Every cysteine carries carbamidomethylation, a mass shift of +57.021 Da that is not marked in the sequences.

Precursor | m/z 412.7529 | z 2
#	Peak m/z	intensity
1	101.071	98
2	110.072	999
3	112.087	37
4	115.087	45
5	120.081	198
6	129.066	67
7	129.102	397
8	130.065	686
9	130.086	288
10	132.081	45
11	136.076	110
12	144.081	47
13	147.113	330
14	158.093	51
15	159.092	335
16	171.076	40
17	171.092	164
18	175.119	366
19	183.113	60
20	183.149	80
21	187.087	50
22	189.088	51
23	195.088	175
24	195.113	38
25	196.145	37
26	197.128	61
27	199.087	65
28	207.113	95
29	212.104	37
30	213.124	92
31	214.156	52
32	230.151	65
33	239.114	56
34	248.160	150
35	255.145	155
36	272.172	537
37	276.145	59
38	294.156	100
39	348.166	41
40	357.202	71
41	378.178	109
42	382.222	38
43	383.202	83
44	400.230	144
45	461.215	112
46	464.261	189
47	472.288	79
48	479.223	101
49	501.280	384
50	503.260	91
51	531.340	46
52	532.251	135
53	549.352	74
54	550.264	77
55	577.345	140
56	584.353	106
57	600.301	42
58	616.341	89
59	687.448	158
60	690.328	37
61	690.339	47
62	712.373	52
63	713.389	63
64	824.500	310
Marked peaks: 147.113 y1 +K; 248.160 y2 +T; 195.088 b2 +HG; 294.156 b3 +V; 464.261 b5 +LG; 577.345 b6 +L; 129.102 y1-H2O; 130.086 y1-NH3; 230.151 y2-H2O; 276.145 b3-H2O; 549.352 a6; 824.500 p; 110.072 imm(H)
Sequences that fit:
  HGVLGLTK (prob. 0.99)
Molecular formula: C37H65N11O10
Calculated mass: 823.4916 Da
Precursor mass error: -0.4 ppm
Cleavages seen: 5 of 7
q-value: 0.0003
Measured neutral mass: 823.491 Da
Order not shown by the fragments: H1-G2, L4-G5

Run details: Proteolysis: trypsin. The instrument was Orbitrap Fusion. Note that fragments of known charge are reported as if singly charged.